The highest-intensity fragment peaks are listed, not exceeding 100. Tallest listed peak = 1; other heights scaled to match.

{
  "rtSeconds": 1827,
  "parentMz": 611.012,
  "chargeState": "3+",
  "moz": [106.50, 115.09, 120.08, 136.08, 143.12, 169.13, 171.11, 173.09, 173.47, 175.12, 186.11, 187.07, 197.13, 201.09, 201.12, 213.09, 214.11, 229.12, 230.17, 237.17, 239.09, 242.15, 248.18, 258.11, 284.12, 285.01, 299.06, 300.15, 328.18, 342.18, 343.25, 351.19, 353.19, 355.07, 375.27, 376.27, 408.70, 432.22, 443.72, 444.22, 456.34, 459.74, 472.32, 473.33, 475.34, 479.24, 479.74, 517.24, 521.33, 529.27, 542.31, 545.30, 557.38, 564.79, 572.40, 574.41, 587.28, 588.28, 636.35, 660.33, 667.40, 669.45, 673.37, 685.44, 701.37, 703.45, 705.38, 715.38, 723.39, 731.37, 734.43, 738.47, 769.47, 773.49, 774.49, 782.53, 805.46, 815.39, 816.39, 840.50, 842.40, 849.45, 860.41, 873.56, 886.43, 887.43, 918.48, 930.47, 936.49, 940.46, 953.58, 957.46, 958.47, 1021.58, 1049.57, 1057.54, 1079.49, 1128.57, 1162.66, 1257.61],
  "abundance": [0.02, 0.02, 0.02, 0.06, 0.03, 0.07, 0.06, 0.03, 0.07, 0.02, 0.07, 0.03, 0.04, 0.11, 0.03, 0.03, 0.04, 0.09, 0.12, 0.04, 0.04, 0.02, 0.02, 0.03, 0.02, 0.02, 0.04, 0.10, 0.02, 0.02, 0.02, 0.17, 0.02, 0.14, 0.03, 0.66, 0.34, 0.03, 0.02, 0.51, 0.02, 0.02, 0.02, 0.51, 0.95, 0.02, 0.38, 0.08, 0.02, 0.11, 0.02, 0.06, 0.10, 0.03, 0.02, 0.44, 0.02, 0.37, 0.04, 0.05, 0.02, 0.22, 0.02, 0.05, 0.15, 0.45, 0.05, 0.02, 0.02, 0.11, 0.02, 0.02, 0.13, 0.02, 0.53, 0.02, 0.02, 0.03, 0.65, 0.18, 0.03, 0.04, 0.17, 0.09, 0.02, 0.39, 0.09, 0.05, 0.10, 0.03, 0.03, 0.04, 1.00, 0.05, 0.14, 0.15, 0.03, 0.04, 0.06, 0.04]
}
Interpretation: [TMT6plex]-N[Deamidated]GDAIDAAVAEVVK[TMT6plex] [almost certain, 98%]
PTMs: a TMT 6/10/11-plex tag on the N-terminus, deamidation on N1 and a TMT 6/10/11-plex tag on K14 | Source protein: Uncharacterized protein (CTHT_0044120, G0S908) | Location: 147-160 | Order not shown by the fragments: N1-D3
Peak annotations:
143.12  internal-AV-28
171.11  internal-AV
173.09  internal-AE-28
187.07  internal-DA
201.09  internal-AE
201.12  internal-ID-28
229.12  internal-ID
230.17  tag ion
242.15  internal-AAV
258.11  internal-DAA
300.15  internal-DAI
376.27  y1
475.34  y2
517.24  b3
557.38  y3-17
574.41  y3
588.28  b4
673.37  a5
685.44  y4-18
701.37  b5
703.45  y4
774.49  y5
816.39  b6
873.56  y6
887.43  b7
930.47  a8
940.46  b8-18
958.47  b8
1057.54  b9
1128.57  b10
1257.61  b11

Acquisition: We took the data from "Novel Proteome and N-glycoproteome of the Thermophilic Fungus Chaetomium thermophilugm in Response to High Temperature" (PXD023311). Organism: Thermochaetoides thermophila. Sample conditions: strain: CGMCC 3.17990; material: mycelium; medium: CCM medium; time: 3 days growth; temperature: 30, 50 and 55 °C mixed in one TMT set; fraction: 5. The proteins underwent trypsin digestion. Mass spectrometer Q Exactive Plus, fragmentation HCD.